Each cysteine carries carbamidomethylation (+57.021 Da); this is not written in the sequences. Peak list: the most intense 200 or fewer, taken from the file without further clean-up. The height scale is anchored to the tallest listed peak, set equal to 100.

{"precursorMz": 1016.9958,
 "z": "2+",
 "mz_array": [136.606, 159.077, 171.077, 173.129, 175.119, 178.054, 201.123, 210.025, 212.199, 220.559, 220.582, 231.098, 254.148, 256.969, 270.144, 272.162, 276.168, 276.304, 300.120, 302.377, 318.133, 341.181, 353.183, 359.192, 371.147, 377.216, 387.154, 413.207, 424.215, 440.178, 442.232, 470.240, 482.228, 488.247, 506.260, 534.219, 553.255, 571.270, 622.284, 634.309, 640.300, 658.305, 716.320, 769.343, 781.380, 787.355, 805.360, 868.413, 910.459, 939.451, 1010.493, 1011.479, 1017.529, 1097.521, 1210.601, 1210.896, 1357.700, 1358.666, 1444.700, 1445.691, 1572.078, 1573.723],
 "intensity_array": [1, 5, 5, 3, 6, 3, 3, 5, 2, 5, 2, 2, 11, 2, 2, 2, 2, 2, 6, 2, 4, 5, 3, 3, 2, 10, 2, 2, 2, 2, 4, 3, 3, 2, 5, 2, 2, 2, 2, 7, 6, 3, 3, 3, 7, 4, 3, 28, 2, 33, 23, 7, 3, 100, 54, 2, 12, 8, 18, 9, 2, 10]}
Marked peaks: 175.119 is y1, 276.168 is y2, 377.216 is y3, 506.260 is y4, 634.309 is y5, 781.380 is y6, 868.413 is y7, 939.451 is y8, 1010.493 is y9, 1097.521 is y10, 1210.601 is y11, 1357.700 is y12, 1444.700 is y13, 1573.723 is y14, 159.077 is b2, 272.162 is b3, 359.192 is b4, 488.247 is y4-H2O, 254.148 is b3-H2O, 341.181 is b4-H2O, 442.232 is b5-H2O, 571.270 is b6-H2O, 658.305 is b7-H2O, 805.360 is b8-H2O, 173.129 is int(SL-CO), 201.123 is int(SL), 231.098 is int(TE)
Candidate sequences:
1) ASLSTESFISAASFQETTR	99%
Mods: none
Precursor mass error: +1.0 ppm
Explained intensity: 76%
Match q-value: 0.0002

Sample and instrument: The protease used was trypsin. The mass spectrometer used for acquisition was Orbitrap Fusion. Fragments with a clear isotope pattern were recalculated as singly charged ions.